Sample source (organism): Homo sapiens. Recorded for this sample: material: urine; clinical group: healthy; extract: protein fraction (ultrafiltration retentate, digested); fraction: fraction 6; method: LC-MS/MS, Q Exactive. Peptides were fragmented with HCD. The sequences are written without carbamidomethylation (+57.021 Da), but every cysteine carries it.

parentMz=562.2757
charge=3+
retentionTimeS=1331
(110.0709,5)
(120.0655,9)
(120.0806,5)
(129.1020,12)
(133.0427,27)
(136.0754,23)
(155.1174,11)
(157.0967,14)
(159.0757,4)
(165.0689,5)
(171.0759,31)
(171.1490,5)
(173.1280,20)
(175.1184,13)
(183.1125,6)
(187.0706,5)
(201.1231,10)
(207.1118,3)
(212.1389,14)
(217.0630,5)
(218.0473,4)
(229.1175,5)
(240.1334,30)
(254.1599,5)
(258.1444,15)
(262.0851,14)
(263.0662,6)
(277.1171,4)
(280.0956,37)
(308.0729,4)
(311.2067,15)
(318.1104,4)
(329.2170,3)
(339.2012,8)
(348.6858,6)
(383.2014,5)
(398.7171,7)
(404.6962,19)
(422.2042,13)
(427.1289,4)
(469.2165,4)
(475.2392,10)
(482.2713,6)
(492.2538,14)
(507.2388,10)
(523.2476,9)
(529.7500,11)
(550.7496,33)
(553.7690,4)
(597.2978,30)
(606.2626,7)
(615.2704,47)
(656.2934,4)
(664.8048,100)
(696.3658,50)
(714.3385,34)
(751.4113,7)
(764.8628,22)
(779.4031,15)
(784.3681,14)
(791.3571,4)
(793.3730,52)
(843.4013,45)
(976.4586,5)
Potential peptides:
- VGTVVEYECRPGYR (very high)
Calculated monoisotopic mass: 1683.8039 Da | Precursor error: +0.8 ppm | Explained intensity: 56% | Backbone bonds with an ion: 10 of 13 | Measured neutral mass: 1683.805 Da | Residues the ladder does not order: C9-R10, P11-Y13
Fragment ions: y1 175.1184; y4 492.2538; y6 2+ 404.6962; y7 2+ 469.2165; y8 2+ 550.7496; y9 2+ 615.2704; y10 2+ 664.8048; y11 2+ 714.3385; y12 2+ 764.8628; y13 2+ 793.3730; b2 157.0967; b3 258.1444; y6-NH3 791.3571; y9-H2O 2+ 606.2626; y10-NH3 2+ 656.2934; y13-H2O 2+ 784.3681; b3-H2O 240.1334; b4-H2O 339.2012; a2 129.1020; int GT 159.0757; int TV-CO 173.1280; int TV-H2O 183.1125; int TV 201.1231; int VE 229.1175; int RP 254.1599; imm(C(cam)) 133.0427; imm(Y) 136.0754